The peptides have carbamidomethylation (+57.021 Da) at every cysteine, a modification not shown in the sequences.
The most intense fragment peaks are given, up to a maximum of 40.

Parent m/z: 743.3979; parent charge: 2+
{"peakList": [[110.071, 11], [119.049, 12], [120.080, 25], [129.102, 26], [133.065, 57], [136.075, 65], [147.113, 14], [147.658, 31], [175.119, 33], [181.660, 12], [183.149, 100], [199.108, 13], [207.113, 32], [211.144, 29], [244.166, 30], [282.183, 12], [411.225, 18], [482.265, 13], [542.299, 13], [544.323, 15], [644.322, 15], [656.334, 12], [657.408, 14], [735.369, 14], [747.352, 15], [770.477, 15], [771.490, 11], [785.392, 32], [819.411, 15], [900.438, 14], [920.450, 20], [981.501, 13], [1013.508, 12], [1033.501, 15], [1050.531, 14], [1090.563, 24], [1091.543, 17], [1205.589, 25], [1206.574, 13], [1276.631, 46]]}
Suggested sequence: PIANGLTYNFTFK
Est. probability: 90%
Calculated monoisotopic mass: 1484.7664 Da
Mass error: +10.0 ppm
Share of listed intensity explained: 41%
Cleavages seen: 9 of 12
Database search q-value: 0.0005
From protein: Putative lipoprotein LpqE (lpqE, P9WK63)
Explained peaks: 120.080 [Imm-F], 129.102 [y1-H2O], 136.075 [Imm-Y], 147.113 [y1], 183.149 [a2], 211.144 [b2], 282.183 [b3], 542.299 [y4], 656.334 [y5], 819.411 [y6], 920.450 [y7], 1090.563 [y9], 1091.543 [b10]

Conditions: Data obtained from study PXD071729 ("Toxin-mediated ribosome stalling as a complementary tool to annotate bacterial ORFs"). Species sampled: Mycobacterium tuberculosis H37Rv. Proteins were subjected to digestion with trypsin. The experiment used Orbitrap Eclipse as its mass spectrometer.